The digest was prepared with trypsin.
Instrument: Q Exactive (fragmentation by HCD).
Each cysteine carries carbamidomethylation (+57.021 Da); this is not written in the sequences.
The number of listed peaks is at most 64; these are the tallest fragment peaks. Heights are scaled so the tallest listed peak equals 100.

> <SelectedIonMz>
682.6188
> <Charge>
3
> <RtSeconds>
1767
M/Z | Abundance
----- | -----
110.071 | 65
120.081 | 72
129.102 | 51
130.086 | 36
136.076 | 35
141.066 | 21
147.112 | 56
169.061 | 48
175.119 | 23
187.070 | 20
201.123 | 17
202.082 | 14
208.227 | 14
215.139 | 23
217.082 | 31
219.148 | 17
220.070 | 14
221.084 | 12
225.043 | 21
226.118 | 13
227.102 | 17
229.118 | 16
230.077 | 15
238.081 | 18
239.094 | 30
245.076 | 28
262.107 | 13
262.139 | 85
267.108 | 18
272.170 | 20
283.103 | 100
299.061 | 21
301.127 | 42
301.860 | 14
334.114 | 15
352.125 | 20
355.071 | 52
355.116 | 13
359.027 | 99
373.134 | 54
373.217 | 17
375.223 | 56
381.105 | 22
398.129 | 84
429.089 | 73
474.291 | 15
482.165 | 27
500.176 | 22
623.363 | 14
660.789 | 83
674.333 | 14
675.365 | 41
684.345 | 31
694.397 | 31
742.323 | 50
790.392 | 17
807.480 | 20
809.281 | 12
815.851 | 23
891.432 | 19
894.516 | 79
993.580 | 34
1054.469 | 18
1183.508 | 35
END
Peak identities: 147.112: y(1) +K, 262.139: y(2) +D, 375.223: y(3) +L, 474.291: y(4) +V, 675.365: y(6) +SN, 790.392: y(7) +D, 891.432: y(8) +T, 1054.469: y(9) +M(+31.99), 1183.508: y(10) +E, 660.789: y(11)++ +H, 742.323: y(12)++ +Y, 815.851: y(13)++ +F, 187.070: b(2) +EG, 129.102: y(1)-H2O, 130.086: y(1)-NH3, 169.061: b(2)-H2O, 283.103: b(3)-H2O, 398.129: b(4)-H2O, 201.123: int LD-CO, 202.082: int SN, 217.082: int TD, 229.118: int LD, 230.077: int ND, 267.108: int HE, 301.127: int YH, 110.071: imm. H, 120.081: imm. F, 136.076: imm. Y
Assignment: EGNDFYHEM(+31.99)TDSNVLDK (0.75); or EGNDFYHEM(+31.99)TDSNVIDK (0.15)
Observed mass: 2044.835 Da